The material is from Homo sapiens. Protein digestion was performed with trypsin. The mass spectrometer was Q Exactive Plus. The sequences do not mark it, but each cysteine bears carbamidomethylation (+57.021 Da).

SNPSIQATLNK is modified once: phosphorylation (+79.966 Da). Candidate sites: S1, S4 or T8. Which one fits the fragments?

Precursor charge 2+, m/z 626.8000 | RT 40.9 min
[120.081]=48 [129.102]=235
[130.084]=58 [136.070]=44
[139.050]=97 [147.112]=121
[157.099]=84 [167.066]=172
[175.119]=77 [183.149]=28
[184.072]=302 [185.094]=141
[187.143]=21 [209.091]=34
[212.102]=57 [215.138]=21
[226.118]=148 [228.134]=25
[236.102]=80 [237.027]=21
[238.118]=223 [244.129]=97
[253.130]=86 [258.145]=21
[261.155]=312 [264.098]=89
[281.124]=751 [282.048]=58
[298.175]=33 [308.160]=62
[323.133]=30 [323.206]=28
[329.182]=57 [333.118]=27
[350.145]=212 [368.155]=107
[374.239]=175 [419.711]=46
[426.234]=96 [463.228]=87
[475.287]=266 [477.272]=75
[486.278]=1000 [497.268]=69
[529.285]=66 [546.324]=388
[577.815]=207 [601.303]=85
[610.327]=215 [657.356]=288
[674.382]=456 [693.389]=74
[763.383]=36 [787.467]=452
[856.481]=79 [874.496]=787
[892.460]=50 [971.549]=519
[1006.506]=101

Localized to S1: S[Phospho]NPSIQATLNK. y9²⁺ at 486.278, y8 at 874.496 and y9 at 971.549 can be matched with the modification on S1, but not with it on S4. Fits S1, not T8: y9²⁺ at 486.278, y8 at 874.496 and y9 at 971.549.

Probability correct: 0.99
Annotated peaks: y1-H2O 129.102, y1 147.112, b2-H3PO4 184.072, internal PS 185.094, internal TL-CO 187.143, internal NP 212.102, internal TL 215.138, internal LN 228.134, y2-NH3 244.129, y2 261.155, b3-H3PO4 281.124, b2 282.048, internal PSI 298.175, y6-NH3²⁺ 329.182, b4-H3PO4 368.155, y3 374.239, internal PSIQ 426.234, y4 475.287, y9-H2O²⁺ 477.272, y9²⁺ 486.278, internal PSIQA 497.268, y5 546.324, parent-H3PO4²⁺ 577.815, y6-NH3 657.356, y6 674.382, y7 787.467, y8-H2O 856.481, y8 874.496, y9 971.549